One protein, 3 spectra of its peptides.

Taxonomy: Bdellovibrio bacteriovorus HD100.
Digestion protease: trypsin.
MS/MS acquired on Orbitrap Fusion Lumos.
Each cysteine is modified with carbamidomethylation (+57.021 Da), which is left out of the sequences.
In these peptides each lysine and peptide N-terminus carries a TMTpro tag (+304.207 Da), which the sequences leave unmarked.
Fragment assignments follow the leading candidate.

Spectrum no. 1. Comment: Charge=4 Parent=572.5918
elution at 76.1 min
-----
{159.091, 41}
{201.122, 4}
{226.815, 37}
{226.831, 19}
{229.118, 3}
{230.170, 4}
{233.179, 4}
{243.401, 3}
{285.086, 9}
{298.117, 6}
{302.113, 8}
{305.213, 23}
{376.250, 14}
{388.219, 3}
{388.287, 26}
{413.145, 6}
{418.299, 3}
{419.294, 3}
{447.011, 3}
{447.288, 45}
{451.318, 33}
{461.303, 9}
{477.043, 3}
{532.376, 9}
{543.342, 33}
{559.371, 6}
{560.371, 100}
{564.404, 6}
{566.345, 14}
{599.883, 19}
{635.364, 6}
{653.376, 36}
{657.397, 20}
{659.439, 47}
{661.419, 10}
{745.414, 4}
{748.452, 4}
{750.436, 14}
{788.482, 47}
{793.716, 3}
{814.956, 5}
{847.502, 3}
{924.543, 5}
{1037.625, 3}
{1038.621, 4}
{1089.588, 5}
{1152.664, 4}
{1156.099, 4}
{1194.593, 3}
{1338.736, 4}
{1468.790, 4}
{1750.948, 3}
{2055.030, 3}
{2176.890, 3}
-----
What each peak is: 451.318 y1; 566.345 y2; 653.376 y3; 543.342 y4^2; 599.883 y5^2; 657.397 y6^2; 750.436 y7^2; 814.956 y8^2; 376.250 b1; 447.288 b2; 560.371 b3; 659.439 b4; 788.482 b5; 1089.588 b7; 635.364 y3-18; 419.294 a2; 532.376 a3; 201.122 int. VE-28; 229.118 int. VE; 302.113 int. WD; 661.419 int. DLK; 748.452 int. DLKS; 847.502 int. WDLK; 159.091 imm. W; 305.213 cleaved tag
Plausible peptides:
  AALVEWDLKSDK (prob. 99%)

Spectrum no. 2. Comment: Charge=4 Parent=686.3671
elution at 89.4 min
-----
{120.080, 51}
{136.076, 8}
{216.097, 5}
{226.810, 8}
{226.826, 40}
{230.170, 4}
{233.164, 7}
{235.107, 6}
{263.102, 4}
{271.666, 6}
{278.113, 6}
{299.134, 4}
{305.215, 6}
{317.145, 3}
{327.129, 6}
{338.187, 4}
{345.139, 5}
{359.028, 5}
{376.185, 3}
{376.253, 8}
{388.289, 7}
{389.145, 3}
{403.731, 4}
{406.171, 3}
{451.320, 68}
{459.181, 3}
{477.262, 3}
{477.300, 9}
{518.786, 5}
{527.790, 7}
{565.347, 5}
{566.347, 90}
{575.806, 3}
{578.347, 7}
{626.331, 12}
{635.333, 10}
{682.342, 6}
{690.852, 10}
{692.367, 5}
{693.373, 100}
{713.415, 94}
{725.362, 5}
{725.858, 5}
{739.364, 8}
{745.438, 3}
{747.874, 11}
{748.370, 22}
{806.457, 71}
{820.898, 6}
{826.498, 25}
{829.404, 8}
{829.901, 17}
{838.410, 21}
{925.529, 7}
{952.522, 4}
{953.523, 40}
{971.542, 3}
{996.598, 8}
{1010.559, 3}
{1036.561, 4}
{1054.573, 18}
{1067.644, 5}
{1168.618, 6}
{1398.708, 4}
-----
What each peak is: 451.320 y1; 566.347 y2; 713.415 y3; 826.498 y4; 996.598 y6; 1067.644 y7; 376.253 b1; 477.300 b2; 578.347 b3; 693.373 b4; 806.457 b5; 953.523 b6; 1054.573 b7; 1168.618 b8; 1398.708 b10; 1036.561 b7-18; 925.529 a6; 216.097 int. TN; 235.107 int. YA; 263.102 int. FD; 278.113 int. NY; 299.134 int. TNT-18; 317.145 int. TNT; 327.129 int. NTE-18; 345.139 int. NTE; 376.185 int. DLF; 406.171 int. NYAG; 459.181 int. NTEN; 120.080 imm. F; 136.076 imm. Y; 305.215 cleaved tag
Plausible peptides:
  ATTDLFTNTENYAGIIFDK (prob. 99%)

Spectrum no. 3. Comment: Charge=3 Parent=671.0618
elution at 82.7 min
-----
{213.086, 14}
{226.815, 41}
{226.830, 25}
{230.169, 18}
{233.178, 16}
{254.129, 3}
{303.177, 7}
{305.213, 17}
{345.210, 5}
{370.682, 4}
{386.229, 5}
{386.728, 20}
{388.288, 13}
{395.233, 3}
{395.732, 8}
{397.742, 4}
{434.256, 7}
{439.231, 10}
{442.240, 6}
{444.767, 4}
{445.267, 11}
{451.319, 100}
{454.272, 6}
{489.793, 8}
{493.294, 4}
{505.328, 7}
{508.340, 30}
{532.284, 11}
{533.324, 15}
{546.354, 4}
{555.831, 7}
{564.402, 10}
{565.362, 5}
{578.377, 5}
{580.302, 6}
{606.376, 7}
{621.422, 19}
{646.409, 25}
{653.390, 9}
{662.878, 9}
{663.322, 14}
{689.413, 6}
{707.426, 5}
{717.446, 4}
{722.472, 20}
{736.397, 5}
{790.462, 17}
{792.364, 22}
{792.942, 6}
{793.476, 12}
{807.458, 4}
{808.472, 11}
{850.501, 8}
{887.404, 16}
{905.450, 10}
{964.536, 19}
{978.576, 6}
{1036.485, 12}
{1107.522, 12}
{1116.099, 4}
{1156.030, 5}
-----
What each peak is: 451.319 y1; 564.402 y2; 621.422 y3; 722.472 y4; 434.256 b1; 533.324 b2; 646.409 b3; 793.476 b4; 850.501 b5; 964.536 b6; 505.328 a2; 305.213 cleaved tag
Plausible peptides:
  EVLFGNPDITGIK (prob. 99%)
Apparently also in the isolation window: TSITTVAMLEMTQAGR, charge 3, m/z 672.03; its peaks: 303.177 y3; 493.294 b2; 532.284 y5; 606.376 b3; 663.322 y6; 707.426 b4; 792.364 y7; 808.472 b5; 905.450 y8; 978.576 b7; 1036.485 y9; 1107.522 y10

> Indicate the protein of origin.
Dipeptidyl anminopeptidase (Bd2519, Q6MK90).

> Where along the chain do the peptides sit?
EVLFGNPDITGIK (37-49), ATTDLFTNTENYAGIIFDK (174-192), AALVEWDLKSDK (257-268).

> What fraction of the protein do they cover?
Residues covered: 44; residues in the protein: 659; coverage: 7%.